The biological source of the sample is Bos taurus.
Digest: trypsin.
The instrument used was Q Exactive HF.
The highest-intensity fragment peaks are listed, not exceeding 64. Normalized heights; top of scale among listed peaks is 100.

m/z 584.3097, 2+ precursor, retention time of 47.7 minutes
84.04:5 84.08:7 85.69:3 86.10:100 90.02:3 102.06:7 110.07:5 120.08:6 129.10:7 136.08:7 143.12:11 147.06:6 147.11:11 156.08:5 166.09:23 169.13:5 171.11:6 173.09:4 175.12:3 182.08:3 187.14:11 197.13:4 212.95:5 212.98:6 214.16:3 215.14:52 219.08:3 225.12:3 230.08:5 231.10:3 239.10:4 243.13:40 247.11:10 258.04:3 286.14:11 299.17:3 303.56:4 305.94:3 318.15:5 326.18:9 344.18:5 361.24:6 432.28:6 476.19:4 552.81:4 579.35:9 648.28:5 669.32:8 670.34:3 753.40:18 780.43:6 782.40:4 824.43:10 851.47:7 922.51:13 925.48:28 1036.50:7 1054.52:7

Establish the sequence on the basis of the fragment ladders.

Converting the precursor at m/z 584.3097 (2+) to neutral mass gives 1166.605 Da.

y series, read from the C-terminus, beginning at water plus a proton (19.018):
y1 147.11: +128.09 = K
y3 361.24: +214.13 = a gap that fits L/I + T (order open)
y4 432.28: +71.04 = A
y5 579.35: +147.07 = F
y6 753.40: +174.05 = C(+71.04)
y7 824.43: +71.03 = A
y8 925.48: +101.05 = T
y9 1054.52: +129.04 = E
Whole peptide (MH+) minus the last y ion: 113.09 = L/I

b ladder, starting at 1.007 for a proton, read from the N-terminus:
b2 243.13: +242.12 = a gap that fits E + L/I, or K + N (order open)
b3 344.18: +101.05 = T

Partial sequence: LETAC[+71.0371]FA[gap 214.13]K. L = Leu or Ile.

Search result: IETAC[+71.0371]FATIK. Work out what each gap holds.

The gap of 214.13 is TI, calculated 214.132.
Its calculated mass is 1166.601 Da, and the precursor gives 1166.605.

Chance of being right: 0.99
Explained peaks:
84.04: imm. E-18
84.08: imm. K-17
86.10: imm. L/I
102.06: imm. E
120.08: imm. F
129.10: y1-18
147.11: y1
173.09: int. TA
215.14: a2
225.12: b2-18
231.10: int. ET
243.13: b2
326.18: b3-18
344.18: b3
361.24: y3
432.28: y4
579.35: y5
753.40: y6
824.43: y7
925.48: y8
1036.50: y9-18
1054.52: y9